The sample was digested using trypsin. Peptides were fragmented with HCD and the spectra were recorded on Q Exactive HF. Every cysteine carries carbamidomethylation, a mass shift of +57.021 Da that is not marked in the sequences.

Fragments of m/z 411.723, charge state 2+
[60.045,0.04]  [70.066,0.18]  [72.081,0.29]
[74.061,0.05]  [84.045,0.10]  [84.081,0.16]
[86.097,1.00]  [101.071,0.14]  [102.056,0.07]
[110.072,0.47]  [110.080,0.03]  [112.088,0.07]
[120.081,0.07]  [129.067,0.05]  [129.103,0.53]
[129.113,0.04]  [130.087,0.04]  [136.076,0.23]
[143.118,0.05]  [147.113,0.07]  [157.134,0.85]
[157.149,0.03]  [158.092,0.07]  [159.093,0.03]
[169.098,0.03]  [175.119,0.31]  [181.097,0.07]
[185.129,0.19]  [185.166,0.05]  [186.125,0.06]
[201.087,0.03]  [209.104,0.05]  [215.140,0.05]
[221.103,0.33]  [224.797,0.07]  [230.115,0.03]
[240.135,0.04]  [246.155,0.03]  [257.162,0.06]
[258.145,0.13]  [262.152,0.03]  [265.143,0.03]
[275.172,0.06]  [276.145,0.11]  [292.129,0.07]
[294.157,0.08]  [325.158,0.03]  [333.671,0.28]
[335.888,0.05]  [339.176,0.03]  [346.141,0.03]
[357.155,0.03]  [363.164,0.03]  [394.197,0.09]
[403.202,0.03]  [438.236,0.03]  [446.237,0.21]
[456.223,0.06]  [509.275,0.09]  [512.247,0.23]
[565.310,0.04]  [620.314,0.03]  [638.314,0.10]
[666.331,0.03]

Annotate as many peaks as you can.
84.045: imm. E-18; 84.081: imm. K-17; 86.097: imm. L/I; 101.071: imm. Q; 102.056: imm. E; 129.103: y1-18; 130.087: y1-17; 136.076: imm. Y; 147.113: y1; 157.134: a2; 185.129: b2; 257.162: y2-18; 258.145: y2-17; 275.172: y2; 438.236: y3; 509.275: y4; 638.314: y5

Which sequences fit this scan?
ALEAYQK - 99%

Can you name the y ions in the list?
y1, y2, y3, y4 and y5.

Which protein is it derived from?
23S rRNA (Guanosine(2251)-2'-O)-methyltransferase RlmB (rlmB, A0ABY6IAR7), residues 232 to 238.